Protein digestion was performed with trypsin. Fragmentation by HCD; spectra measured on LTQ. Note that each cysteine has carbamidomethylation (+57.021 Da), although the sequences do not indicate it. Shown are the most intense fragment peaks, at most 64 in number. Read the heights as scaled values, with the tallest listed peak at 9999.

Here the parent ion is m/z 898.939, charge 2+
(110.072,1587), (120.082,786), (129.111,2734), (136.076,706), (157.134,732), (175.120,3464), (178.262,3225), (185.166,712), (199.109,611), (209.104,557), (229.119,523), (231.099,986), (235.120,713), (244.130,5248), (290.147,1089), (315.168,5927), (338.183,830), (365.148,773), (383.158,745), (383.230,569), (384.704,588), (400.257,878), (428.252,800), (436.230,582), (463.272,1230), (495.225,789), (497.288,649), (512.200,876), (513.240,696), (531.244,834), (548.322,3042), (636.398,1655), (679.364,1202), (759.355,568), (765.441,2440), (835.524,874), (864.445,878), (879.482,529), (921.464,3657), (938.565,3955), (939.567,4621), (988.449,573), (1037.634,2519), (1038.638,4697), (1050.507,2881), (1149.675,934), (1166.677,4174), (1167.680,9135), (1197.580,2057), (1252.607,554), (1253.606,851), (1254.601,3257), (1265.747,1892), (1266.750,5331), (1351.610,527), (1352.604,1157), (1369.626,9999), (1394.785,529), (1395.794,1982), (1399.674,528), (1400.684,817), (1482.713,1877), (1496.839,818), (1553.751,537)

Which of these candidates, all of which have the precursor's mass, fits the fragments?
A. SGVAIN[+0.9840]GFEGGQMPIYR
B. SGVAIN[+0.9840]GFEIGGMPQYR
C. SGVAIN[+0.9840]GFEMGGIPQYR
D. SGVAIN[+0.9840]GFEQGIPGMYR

A

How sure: 99%
Ion assignments: 120.082 -> immonium F; 136.076 -> immonium Y; 175.120 -> y1; 229.119 -> internal IN[+0.9840]; 244.130 -> b3; 315.168 -> b4; 338.183 -> y2; 400.257 -> a5; 428.252 -> b5; 548.322 -> y4; 679.364 -> y5; 864.445 -> y7; 921.464 -> y8; 1050.507 -> y9; 1197.580 -> y10; 1254.601 -> y11; 1351.610 -> y12-H2O; 1352.604 -> y12-NH3; 1369.626 -> y12; 1482.713 -> y13; 1553.751 -> y14